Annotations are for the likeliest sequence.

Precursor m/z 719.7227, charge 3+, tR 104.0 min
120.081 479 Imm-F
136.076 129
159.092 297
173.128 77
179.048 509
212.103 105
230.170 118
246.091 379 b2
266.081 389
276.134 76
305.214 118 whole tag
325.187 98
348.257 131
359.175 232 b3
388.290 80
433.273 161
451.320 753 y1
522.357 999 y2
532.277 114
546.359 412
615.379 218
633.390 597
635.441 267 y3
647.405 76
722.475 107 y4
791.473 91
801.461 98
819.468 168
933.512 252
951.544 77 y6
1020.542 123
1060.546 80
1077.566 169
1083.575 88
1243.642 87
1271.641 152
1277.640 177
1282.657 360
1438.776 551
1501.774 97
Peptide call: MNLFQSITSALDNSLAK[TMTpro] (prob. 0.90)
Mods: a TMTpro tag on K17
Chemical formula: C88[13C]7H158N22[15N]2O30S
Explained intensity: 36%
Bonds covered: 7 of 16
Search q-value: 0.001
From protein: 2-oxoisovalerate dehydrogenase subunit beta, mitochondrial (Bckdhb, P35738)
Position in protein: 69-85

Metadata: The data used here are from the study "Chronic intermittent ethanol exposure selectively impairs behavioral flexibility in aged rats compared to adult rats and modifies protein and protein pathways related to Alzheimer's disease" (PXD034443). The biological source of the sample is Rattus norvegicus. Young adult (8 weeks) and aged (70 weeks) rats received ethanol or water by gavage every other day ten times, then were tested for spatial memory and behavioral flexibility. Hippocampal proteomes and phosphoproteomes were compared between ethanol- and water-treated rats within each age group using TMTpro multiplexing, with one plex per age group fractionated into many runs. Experimental condition: material: hippocampus; time: young adult (8 weeks old at start); tmt mix: ethanol gavage and water gavage rats; fraction: 16. Digest: trypsin. Which instrument? Q Exactive HF.